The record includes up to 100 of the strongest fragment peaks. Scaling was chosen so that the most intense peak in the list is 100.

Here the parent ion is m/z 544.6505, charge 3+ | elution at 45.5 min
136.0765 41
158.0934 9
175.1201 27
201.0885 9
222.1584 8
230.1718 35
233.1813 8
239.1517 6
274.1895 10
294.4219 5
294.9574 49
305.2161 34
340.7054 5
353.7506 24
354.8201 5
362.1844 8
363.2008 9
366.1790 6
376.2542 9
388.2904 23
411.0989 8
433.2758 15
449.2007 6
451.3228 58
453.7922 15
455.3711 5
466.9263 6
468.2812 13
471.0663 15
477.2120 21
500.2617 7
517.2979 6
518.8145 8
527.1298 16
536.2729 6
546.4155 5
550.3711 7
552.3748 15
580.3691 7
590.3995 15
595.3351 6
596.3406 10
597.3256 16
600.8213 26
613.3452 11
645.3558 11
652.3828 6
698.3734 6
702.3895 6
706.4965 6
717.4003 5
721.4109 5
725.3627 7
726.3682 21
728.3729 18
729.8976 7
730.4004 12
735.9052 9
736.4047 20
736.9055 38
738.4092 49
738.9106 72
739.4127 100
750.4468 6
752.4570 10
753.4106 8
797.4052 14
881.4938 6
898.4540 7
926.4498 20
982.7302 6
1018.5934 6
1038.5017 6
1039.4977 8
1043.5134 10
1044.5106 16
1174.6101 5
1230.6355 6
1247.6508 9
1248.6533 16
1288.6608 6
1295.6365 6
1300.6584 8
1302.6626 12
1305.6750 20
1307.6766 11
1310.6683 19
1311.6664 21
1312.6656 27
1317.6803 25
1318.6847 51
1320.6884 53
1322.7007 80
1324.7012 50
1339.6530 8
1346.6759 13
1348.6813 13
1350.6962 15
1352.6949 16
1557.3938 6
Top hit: (+304.21)-YEEAEVRK(+304.21)
Assignment confidence: very strong
Modified residues: a TMTpro tag on the N-terminus and a TMTpro tag on K8 | Formula: C60[13C]14H120N14[15N]4O22 | Explained intensity: 18% | Bonds covered: 6 of 7 | Protein's organism: Mus musculus | Observed mass: 1630.930 Da
Annotation:
Imm-Y: 136.0765
tag ion: 305.2161
y3++: 353.7506
y1: 451.3228
y5++: 453.7922
b1: 468.2812
y2-NH3: 590.3995
b2: 597.3256
a3: 698.3734
y3: 706.4965
b3: 726.3682
b4: 797.4052
a5: 898.4540
b5: 926.4498
y6-NH3: 1018.5934

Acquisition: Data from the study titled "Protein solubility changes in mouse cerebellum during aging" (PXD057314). The sample was sourced from Mus musculus. Recorded for this sample: run type: fraction series; material: cerebellum; fraction: 54. Proteolytic enzyme: trypsin. Tandem mass spectra were obtained on Orbitrap Exploris 480 by means of HCD fragmentation.